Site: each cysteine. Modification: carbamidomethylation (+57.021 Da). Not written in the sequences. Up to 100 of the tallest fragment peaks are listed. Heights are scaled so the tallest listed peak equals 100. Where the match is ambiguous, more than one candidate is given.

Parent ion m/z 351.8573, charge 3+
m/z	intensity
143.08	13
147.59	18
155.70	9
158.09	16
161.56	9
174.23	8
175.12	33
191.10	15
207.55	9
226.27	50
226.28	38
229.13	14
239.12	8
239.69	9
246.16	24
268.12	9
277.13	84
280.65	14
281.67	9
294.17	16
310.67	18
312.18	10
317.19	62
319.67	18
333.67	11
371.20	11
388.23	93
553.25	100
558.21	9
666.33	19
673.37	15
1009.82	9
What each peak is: 175.12 y1, 246.16 y2, 317.19 y3, 388.23 y4, 673.37 y7, 294.17 b2, 147.59 b2++, 191.10 b3++, 553.25 b5, 277.13 b5++, 666.33 b6, 333.67 b6++, 158.09 y1-NH3, 229.13 y2-NH3, 371.20 y4-NH3, 268.12 b5-H2O++, 143.08 int AA
Likeliest peptide: RHSGDLAAAR (confidence 99%)
Elemental formula: C42H72N18O14 | Monoisotopic mass: 1052.5475 Da | Error: +2.4 ppm | Cleavages seen: 7 of 9 | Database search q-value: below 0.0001 | From protein: Suppressor of forked domain-containing protein (CHLRE_16g670300v5, A0A2K3CUA0) | Precursor neutral mass: 1052.550 Da | Order not shown by the fragments: R1-H2, G4-D5

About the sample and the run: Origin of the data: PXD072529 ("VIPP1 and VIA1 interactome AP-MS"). Species listed for the study: Synechocystis sp. PCC 6803 and Chlamydomonas reinhardtii. Sample details: extract: co-immunoprecipitation eluate, in-gel trypsin digest. The protein sample was treated with trypsin for digestion. Note that fragmentation was by HCD.